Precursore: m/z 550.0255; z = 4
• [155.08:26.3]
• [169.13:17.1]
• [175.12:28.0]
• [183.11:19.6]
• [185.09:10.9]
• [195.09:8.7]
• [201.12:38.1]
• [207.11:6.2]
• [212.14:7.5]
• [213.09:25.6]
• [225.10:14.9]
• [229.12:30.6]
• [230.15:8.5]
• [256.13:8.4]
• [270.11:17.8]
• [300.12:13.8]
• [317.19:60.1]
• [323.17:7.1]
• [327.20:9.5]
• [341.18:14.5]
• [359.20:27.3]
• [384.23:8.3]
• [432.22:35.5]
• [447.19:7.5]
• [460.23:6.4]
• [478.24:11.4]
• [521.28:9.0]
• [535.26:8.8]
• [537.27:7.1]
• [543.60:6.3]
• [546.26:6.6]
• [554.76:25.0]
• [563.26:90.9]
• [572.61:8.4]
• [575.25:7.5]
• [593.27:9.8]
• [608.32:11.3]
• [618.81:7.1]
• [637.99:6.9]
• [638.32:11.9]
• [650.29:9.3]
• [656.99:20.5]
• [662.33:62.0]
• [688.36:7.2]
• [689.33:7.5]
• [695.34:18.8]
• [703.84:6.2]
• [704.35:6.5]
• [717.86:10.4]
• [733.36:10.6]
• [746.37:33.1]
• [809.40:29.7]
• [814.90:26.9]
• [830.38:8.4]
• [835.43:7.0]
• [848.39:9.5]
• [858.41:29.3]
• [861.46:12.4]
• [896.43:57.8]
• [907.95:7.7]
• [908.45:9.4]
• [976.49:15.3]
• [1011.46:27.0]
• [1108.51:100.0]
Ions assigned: 155.08 = int. GP, 175.12 = y1, 185.09 = int. PD-CO, 195.09 = int. HG, 201.12 = a2, 212.14 = int. TK-H2O, 213.09 = int. PD, 225.10 = int. SH, 229.12 = b2, 230.15 = int. TK, 256.13 = int. GPT, 270.11 = int. DGP, 300.12 = int. PDS, 317.19 = y3, 327.20 = int. PTK, 341.18 = int. KPD, 384.23 = int. GPTK, 432.22 = y4, 447.19 = int. PDSF, 478.24 = int. PVSHG, 543.60 = y15^3, 546.26 = int. PDSFV, 554.76 = y10^2, 563.26 = y5, 572.61 = y16^3, 618.81 = y11^2, 637.99 = y18^3, 638.32 = y18^3 isotope, 656.99 = y19^3, 662.33 = y6, 695.34 = y20^3, 717.86 = y13^2, 746.37 = y14^2, 809.40 = y7, 814.90 = y15^2, 858.41 = y16^2, 896.43 = y8, 907.95 = y17^2, 908.45 = y17^2 isotope, 1011.46 = y9, 1108.51 = y10
Hits:
* IDGPVSHGPTKPDSFVMDAAR (prob. 99%)
Monoisotopic mass: 2196.0634 Da | Error: +4.3 ppm | Share of listed intensity explained: 81% | Backbone bonds with an ion: 18 of 20 | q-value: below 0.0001 | Species: Danio rerio | Measured neutral mass: 2196.073 Da

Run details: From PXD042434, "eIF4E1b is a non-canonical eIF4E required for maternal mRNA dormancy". Sample origin: Danio rerio. Digestion enzyme: trypsin. Tandem mass spectra were obtained by HCD.